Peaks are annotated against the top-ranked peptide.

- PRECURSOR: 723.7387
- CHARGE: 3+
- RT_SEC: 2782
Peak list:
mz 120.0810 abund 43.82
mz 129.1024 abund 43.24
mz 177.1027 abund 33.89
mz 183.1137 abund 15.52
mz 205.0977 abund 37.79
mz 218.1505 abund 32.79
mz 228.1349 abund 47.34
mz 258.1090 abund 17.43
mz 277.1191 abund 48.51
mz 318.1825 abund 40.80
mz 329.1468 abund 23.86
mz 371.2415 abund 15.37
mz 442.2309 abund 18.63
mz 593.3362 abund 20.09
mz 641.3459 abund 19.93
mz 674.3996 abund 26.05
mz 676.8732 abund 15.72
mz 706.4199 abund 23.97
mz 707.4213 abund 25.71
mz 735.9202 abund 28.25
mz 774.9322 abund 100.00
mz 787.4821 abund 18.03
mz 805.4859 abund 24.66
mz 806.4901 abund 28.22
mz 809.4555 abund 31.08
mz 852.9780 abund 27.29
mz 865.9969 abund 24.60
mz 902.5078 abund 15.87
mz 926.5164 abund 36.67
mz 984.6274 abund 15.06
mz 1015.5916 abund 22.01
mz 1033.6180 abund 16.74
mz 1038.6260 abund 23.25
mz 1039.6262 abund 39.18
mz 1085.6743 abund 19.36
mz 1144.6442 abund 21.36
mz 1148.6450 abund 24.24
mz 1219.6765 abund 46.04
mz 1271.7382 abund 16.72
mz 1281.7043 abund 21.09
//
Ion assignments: y3 +PVR = 371.2415, y6 +GFV = 674.3996, y7 +I = 787.4821, y8 +D = 902.5078, y9 +L = 1015.5916, y10 +E = 1144.6442, y11 +H = 1281.7043, y11²⁺ = 641.3459, y12²⁺ +A = 676.8732, y14²⁺ +PV = 774.9322, y16²⁺ +GV = 852.9780, y17²⁺ +F = 926.5164, b2 +GF = 205.0977, b3 +L = 318.1825, a2 = 177.1027, immonium F = 120.0810
Call: GFLFGVPVAHELDIGFVPVR
Probability correct: 99%
Mods: none; From protein: Adenine phosphoribosyltransferase (apt2, Q6LZG8); Location: 59-78; Stretches of unproven order: G1-F2, G5-V6, P7-V8, G15-V17, P18-R20

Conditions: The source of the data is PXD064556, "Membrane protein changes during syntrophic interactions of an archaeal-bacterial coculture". Species listed for the study: Nitratidesulfovibrio vulgaris str. Hildenborough and Methanococcus maripaludis S2. Sample conditions: treatment: monoculture; material: whole cells; medium: CCMA medium, anaerobic, 37 °C; time: stationary phase. Peptides were produced with trypsin as the protease. Tandem mass spectra were obtained on Orbitrap Exploris 480 by means of HCD fragmentation.